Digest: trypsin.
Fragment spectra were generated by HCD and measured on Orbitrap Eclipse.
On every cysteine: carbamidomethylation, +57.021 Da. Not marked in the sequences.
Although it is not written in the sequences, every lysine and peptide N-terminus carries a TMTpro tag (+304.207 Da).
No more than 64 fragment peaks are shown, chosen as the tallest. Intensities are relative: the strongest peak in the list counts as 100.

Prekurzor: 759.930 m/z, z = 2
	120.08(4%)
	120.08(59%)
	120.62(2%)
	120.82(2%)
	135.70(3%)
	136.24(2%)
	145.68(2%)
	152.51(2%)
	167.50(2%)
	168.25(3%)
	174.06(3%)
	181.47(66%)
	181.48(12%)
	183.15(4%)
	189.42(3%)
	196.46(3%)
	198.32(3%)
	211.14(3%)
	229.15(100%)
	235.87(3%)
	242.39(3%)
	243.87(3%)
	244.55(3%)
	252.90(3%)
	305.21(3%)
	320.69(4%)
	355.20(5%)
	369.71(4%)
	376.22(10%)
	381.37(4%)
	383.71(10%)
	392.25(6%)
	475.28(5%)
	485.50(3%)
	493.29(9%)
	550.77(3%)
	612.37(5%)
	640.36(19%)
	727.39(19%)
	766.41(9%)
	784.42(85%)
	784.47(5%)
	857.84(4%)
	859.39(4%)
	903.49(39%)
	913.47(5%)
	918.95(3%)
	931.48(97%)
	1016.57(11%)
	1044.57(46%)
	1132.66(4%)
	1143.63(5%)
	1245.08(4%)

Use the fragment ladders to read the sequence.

Since the precursor at m/z 759.930 has charge 2+, its neutral mass is 1517.845 Da.

The b ions, taken from the N-terminus, build up from a proton (1.007):
b1 392.25: +391.24 = S with the terminal +304.21
b2 493.29: +101.04 = T
b3 640.36: +147.07 = F
b4 727.39: +87.03 = S
b5 784.42: +57.03 = G
b6 931.48: +147.06 = F
b7 1044.57: +113.09 = L/I
b8 1143.63: +99.06 = V
(MH+ - H2O) less the final b ion: 357.21 = residues not identified by this step

Reading, N- to C-terminus: STFSGFLV[357.21] (unresolved stretches are given as masses). Leu and Ile weigh the same, so both are written L.

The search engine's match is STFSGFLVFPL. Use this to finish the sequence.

FPL accounts for the 357.21 gap (calc. 357.205).
Peptide mass: 1517.845 Da (calculated).

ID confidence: 0.99
Interpreted peaks: {"y(2)": 229.15, "b(6)": 931.48, "b(5)": 784.42, "imm. F": 120.08, "b(7)": 1044.57, "a(6)": 903.49, "b(3)": 640.36, "b(4)": 727.39, "a(7)": 1016.57, "y(3)": 376.22, "b(5)-18": 766.41, "b(2)": 493.29, "b(1)": 392.25, "a(3)": 612.37, "b(6)-18": 913.47, "b(8)": 1143.63, "whole tag": 305.21, "y(2)-18": 211.14}